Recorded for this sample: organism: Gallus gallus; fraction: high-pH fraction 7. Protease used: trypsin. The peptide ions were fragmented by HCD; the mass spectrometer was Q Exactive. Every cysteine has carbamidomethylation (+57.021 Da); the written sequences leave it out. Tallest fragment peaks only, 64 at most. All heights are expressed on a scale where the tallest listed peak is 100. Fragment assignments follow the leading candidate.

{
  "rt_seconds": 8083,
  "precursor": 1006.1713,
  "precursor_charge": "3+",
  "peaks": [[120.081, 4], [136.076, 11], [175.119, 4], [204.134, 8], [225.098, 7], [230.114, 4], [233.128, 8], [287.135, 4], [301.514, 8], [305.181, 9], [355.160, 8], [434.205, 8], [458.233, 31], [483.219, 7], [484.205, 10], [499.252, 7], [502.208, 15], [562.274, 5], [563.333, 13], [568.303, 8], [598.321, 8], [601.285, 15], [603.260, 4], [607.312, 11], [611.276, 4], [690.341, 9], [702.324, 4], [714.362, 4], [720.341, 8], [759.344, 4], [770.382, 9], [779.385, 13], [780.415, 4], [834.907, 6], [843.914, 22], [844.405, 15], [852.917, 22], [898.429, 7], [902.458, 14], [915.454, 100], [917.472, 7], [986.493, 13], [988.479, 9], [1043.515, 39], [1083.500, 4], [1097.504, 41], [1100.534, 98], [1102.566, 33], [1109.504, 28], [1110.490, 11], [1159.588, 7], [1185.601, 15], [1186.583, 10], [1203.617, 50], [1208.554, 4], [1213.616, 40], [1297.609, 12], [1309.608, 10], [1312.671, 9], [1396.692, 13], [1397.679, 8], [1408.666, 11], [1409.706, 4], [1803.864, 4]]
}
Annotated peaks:
ion	m/z
imm(F)	120.081
imm(Y)	136.076
y2	204.134
int(QT)	230.114
int(QTG)	287.135
y3	305.181
y8^2	458.233
int(PQQE)	483.219
y5	562.274
int(PSSTEV)	601.285
y12^2	607.312
int(PQQEQ)	611.276
y6	690.341
b16-18^2	779.385
b17-18^2	843.914
b17^2	852.917
y8-17	898.429
b18^2	902.458
y8	915.454
y9	986.493
y10	1043.515
y11-17	1083.500
y11	1100.534
b11	1102.566
b12-18	1185.601
b12	1203.617
y12	1213.616
y13	1312.671
b18	1803.864
Call: LGYSVGAGHFLTPSSTEVIGGAPQQEQTGK
ID confidence: 0.90
Other possibilities: none
PTMs: none
Molecular formula: C132H206N36O45
Theoretical neutral mass: 3015.4938 Da
Share of listed intensity explained: 64%
Bonds covered: 12 of 29
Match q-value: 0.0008
Specificity: one end was not made by the enzyme
Stretches of unproven order: L1-L11, P13-E17, P23-Q24, E26-Q27, G29-K30